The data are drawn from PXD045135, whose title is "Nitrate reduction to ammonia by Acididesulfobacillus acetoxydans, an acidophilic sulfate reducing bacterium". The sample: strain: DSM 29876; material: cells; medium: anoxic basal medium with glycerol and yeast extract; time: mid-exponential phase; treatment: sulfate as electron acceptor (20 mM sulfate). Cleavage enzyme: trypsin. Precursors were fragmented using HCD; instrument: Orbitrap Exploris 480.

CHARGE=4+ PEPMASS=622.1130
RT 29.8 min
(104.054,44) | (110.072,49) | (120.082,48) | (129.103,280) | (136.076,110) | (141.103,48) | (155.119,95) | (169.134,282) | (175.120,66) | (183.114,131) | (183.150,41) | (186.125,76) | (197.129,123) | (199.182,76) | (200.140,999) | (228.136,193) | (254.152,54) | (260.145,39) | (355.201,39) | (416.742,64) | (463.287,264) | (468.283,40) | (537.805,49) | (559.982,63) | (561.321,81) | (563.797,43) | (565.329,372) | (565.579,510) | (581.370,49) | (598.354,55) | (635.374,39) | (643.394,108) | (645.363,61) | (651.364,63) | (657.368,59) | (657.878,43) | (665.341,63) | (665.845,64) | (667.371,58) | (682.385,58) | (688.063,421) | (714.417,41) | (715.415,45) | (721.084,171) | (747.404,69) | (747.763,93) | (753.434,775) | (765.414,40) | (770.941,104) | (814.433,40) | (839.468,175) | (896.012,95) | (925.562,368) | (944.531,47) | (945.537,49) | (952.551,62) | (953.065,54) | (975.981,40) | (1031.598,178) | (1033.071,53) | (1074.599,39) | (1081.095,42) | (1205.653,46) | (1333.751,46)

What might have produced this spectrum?
NIPVGTLLHNIEMKPGKGAQLVR (very high)

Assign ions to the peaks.
175.120	y1+
643.394	y6+
925.562	y9+
463.287	y9++
657.368	y12++
770.941	y14++
839.468	y15++
559.982	y15+++
896.012	y16++
952.551	y17++
635.374	y17+++
1031.598	y19++
688.063	y19+++
721.084	y20+++
753.434	y21+++
565.329	y21++++
228.136	b2+
651.364	b12++
200.140	a2+
169.134	internal PV-CO
186.125	internal GK
197.129	internal PV
254.152	internal PVG
260.145	internal MK
355.201	internal PVGT
468.283	internal PVGTL
581.370	internal PVGTLL
104.054	imm M
110.072	imm H
565.579	y21++++ M+1